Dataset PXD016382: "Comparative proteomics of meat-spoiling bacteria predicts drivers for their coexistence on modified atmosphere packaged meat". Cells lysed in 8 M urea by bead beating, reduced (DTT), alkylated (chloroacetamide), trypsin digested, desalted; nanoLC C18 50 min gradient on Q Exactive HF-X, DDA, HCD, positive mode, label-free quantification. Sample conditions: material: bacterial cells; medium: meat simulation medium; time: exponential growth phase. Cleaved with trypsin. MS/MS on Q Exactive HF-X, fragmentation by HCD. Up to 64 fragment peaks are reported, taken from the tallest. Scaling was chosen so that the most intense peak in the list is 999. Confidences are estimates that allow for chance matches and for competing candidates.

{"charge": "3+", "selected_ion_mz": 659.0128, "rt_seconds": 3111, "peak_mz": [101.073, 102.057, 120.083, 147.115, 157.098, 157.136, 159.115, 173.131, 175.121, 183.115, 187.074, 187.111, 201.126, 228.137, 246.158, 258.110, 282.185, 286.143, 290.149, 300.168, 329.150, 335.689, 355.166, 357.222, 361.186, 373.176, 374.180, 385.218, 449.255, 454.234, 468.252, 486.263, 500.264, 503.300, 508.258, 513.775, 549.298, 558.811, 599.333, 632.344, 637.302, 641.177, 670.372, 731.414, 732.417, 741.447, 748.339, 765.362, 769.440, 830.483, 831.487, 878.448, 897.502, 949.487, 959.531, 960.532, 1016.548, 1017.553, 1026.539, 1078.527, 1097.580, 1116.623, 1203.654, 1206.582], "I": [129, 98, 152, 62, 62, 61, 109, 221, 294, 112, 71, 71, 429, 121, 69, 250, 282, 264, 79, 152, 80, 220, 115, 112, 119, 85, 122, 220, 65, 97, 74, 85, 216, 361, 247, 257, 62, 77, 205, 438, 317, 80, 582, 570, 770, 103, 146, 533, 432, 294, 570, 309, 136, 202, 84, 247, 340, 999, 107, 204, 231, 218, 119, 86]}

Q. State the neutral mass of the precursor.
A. (m/z − 1.00728) × 3 = 1974.017 Da.

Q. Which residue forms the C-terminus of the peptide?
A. Arginine, i.e. R.

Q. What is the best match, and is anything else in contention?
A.
- RTNQVAVQEAIQEFADR, probability 0.99

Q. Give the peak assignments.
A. b6 at 670.372; y6 at 765.362; b7 at 769.440; y5 at 637.302; y7 at 878.448; y1 at 175.121; b9^2 at 513.775; QE internal at 258.110; y4 at 508.258; b10 at 1097.580; b6^2 at 335.689; b4 at 500.264; b5 at 599.333; y9 at 1078.527; y8 at 949.487; imm F at 120.083; b5^2 at 300.168; y6-NH3 at 748.339; b8 at 897.502; imm Q at 101.073; y6-H2O^2 at 374.180; QV internal at 228.137; y3 at 361.186; b9 at 1026.539; a7 at 741.447; imm E at 102.057; y10 at 1206.582; QEA internal at 329.150; y2 at 290.149; AD internal at 187.074; b8^2 at 449.255; b10^2 at 549.298
Another precursor seems to contribute: LSVGEVVEGTVAR (2+), giving b2 at 201.126; y2 at 246.158; b5 at 486.263; y5 at 503.300; y6 at 632.344; y7 at 731.414; y8 at 830.483; y9 at 959.531; y10 at 1016.548